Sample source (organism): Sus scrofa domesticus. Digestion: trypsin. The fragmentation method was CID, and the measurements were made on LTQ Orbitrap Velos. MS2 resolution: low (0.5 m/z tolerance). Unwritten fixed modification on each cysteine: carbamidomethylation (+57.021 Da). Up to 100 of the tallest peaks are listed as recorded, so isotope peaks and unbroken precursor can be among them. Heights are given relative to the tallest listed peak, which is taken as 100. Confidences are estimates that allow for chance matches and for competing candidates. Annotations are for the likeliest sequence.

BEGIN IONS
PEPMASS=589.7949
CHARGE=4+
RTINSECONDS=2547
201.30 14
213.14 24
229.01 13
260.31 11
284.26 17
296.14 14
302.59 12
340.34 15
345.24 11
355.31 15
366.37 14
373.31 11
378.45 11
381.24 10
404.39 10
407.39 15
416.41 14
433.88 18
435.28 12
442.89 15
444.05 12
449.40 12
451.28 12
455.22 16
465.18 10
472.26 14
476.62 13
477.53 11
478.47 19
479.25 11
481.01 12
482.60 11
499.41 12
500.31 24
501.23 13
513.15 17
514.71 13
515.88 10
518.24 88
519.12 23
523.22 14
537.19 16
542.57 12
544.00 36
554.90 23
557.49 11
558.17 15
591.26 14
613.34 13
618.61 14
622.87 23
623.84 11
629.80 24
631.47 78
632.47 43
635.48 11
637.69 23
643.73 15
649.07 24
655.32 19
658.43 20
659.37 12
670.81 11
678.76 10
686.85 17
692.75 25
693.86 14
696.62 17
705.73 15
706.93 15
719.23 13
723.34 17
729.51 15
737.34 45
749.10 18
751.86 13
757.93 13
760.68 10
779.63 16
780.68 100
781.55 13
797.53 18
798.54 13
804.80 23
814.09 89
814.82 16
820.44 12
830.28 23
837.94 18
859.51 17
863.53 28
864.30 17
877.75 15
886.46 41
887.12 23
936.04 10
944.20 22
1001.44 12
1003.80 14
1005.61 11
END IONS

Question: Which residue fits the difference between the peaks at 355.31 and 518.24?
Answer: Here the gap is 162.93, a match for tyrosine (Y) with its residue mass of 163.06.

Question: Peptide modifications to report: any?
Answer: The answer is no.

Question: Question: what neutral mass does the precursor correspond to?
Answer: The value is 2355.150 Da, the product of (m/z − 1.00728) and 4.

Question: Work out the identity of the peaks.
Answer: 355.31 y_3, 518.24 y_4, 631.47 y_5, 780.68 y_13(2+), 837.94 y_14(2+), 886.46 y_15(2+), 944.20 y_16(2+), 797.53 b_7, 814.09 b_14(2+), 863.53 b_15(2+), 1001.44 b_17(2+), 737.34 y_12(2+) or b_19(3+), 519.12 y_4 isotope

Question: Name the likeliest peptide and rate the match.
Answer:
  IKDIDPDSAQHYQDVLYHAK, 99%

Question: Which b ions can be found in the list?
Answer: b7, b14, b15 and b17.

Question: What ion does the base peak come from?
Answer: m/z 780.68 is due to y_13(2+), that is, the last 13 residues (SAQHYQDVLYHAK), charge 2+.

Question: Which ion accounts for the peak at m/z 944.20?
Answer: m/z 944.20 is labelled y_16(2+), which refers to the last 16 residues (DPDSAQHYQDVLYHAK), charge 2+.